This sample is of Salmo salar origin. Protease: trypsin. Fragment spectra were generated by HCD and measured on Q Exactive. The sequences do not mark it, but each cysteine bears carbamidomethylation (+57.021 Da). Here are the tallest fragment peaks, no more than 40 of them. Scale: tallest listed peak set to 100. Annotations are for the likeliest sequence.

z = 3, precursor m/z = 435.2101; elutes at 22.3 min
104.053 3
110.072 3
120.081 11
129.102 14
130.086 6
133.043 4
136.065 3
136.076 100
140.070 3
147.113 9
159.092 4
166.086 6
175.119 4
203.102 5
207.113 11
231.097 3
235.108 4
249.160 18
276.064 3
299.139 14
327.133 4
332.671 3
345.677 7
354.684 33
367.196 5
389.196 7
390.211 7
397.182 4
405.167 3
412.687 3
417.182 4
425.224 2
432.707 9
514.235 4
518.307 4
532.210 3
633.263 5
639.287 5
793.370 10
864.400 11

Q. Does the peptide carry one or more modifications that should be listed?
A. No modification to report.

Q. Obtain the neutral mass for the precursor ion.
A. 1302.608 Da, obtained as 3 × (m/z − 1.00728).

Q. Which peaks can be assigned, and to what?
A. 147.11 y1, 390.21 y3, 518.31 y4, 793.37 y6, 397.18 y6(2+), 864.40 y7, 432.71 y7(2+), 514.24 y8(2+), 129.10 y1-H2O, 130.09 y1-NH3, 249.16 a2, 207.11 int YA-CO, 235.11 int YA, 276.06 int CD, 299.14 int YY-CO, 327.13 int YY, 133.04 imm(C(cam)), 136.08 imm(Y), 159.09 imm(W)

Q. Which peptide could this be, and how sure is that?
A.
  LYYACDKGWK | 0.99

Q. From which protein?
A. Complement factor H-like (LOC106598656, A0ABM3EHC4), residues 59 to 68.

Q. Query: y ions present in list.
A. y1, y3, y4, y6, y7 and y8.

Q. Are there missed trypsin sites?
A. 1 found, after K7.